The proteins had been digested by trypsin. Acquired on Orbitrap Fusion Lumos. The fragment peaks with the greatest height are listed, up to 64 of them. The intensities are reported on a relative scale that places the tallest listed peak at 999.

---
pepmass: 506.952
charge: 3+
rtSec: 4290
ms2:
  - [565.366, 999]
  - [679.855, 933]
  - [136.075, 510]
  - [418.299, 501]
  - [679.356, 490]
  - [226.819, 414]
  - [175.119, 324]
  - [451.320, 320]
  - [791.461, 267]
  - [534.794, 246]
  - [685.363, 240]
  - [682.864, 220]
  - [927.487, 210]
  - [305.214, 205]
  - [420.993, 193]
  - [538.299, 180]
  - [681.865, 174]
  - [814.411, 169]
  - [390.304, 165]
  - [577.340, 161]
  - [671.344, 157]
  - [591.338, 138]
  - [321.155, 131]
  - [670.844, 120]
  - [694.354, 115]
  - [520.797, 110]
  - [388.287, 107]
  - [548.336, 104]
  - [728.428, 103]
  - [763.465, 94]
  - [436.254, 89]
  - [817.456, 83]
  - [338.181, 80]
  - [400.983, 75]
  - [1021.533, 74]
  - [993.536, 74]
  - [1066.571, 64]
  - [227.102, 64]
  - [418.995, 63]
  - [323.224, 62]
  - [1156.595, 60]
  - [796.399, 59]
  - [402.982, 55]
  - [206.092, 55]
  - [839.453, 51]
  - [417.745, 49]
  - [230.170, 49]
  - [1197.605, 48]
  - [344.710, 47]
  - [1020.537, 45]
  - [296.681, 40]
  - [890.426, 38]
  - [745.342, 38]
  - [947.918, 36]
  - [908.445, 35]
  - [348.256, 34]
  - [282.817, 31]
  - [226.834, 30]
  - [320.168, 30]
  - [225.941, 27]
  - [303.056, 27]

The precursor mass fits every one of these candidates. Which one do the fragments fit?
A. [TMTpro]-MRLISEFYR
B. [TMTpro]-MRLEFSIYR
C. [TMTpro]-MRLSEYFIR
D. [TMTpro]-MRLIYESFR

Candidate B, [TMTpro]-MRLEFSIYR. Matches among the b and y ions: 7 for A, 11 for B, 5 for C and 5 for D.

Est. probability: 99%
Identified fragments: 136.075 [Imm-Y] | 175.119 [y1] | 534.794 [b6(2+)] | 685.363 [y5] | 927.487 [y7] | 305.214 [intact tag] | 538.299 [y4] | 814.411 [y6] | 591.338 [b7(2+)] | 321.155 [y2-NH3] | 436.254 [b1] | 817.456 [b4-NH3] | 338.181 [y2] | 1066.571 [y8-NH3] | 796.399 [y6-H2O] | 417.745 [b4(2+)] | 344.710 [b3-NH3(2+)] | 296.681 [b2(2+)]